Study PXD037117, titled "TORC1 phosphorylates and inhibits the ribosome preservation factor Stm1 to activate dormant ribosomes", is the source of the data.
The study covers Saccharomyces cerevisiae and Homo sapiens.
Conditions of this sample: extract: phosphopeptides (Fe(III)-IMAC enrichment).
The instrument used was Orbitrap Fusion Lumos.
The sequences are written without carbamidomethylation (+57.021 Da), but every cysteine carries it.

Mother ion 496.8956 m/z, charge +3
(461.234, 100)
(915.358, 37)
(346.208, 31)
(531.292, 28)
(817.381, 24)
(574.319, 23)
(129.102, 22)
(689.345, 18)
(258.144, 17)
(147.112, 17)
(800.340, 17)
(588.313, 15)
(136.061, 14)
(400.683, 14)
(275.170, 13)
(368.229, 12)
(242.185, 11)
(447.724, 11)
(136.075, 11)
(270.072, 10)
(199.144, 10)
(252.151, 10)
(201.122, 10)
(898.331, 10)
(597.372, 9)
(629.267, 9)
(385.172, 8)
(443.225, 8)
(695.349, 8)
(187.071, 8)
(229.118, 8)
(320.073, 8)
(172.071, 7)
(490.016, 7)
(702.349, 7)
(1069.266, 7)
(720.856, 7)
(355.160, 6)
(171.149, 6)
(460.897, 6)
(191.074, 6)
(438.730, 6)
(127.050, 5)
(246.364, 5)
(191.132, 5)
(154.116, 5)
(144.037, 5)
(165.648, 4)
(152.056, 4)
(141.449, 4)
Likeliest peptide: KIS[+79.9663]GYGNDLDAQK, high
Chemical formula: C60H98N17O25P
Error: -0.5 ppm
Share of listed intensity explained: 71%
Bonds covered: 8 of 12
Order not shown by the fragments: K1-I2, S3-Y5, G6-N7
Identified fragments: 461.234 is y4, 915.358 is b8, 346.208 is y3, 531.292 is b5-98, 817.381 is b8-98, 574.319 is y5, 129.102 is y1-18, 689.345 is y6, 258.144 is y2-17, 147.112 is y1, 800.340 is b7, 588.313 is b6-98, 275.170 is y2, 368.229 is b4-98, 242.185 is b2, 136.075 is imm(Y), 201.122 is int DL-28, 898.331 is b8-17, 629.267 is b5, 443.225 is y4-18, 187.071 is int DA, 229.118 is int DL, 172.071 is int GN, 702.349 is b7-98